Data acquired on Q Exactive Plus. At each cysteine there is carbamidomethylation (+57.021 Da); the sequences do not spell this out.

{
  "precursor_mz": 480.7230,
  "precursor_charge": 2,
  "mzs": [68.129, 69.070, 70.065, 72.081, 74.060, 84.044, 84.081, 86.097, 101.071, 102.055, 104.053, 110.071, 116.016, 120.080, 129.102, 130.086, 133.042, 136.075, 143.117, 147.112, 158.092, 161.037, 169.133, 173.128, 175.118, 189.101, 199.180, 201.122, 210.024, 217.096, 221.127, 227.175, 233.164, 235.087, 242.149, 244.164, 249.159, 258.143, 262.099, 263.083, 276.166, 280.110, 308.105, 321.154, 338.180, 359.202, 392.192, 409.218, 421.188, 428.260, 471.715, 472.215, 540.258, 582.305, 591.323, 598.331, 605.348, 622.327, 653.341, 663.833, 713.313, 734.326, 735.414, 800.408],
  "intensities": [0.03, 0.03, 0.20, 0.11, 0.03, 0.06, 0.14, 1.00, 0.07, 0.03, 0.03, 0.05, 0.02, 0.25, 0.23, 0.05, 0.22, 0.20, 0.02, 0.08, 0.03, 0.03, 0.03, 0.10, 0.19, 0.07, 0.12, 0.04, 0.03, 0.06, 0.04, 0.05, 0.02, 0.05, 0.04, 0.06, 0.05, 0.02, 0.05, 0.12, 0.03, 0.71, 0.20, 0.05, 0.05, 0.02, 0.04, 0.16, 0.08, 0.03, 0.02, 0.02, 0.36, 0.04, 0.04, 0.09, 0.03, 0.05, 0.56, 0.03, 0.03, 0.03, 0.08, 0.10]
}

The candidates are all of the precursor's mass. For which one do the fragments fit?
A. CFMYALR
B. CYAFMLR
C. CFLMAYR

C fits best. Totals of matched b and y ions: 4 for A, 2 for B and 8 for C.

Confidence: confident, 99%
Assigned peaks:
- 86.097: L/I immonium
- 280.110: a2
- 653.341: y5
- 540.258: y4
- 120.080: F immonium
- 133.042: a1
- 308.105: b2
- 136.075: Y immonium
- 175.118: y1
- 409.218: y3
- 800.408: y6
- 421.188: b3
- 321.154: y2-NH3
- 338.180: y2
- 392.192: y3-NH3
- 104.053: M immonium
- 158.092: y1-NH3
- 472.215: prec-H2O(2+) iso1
- 471.715: prec-H2O(2+)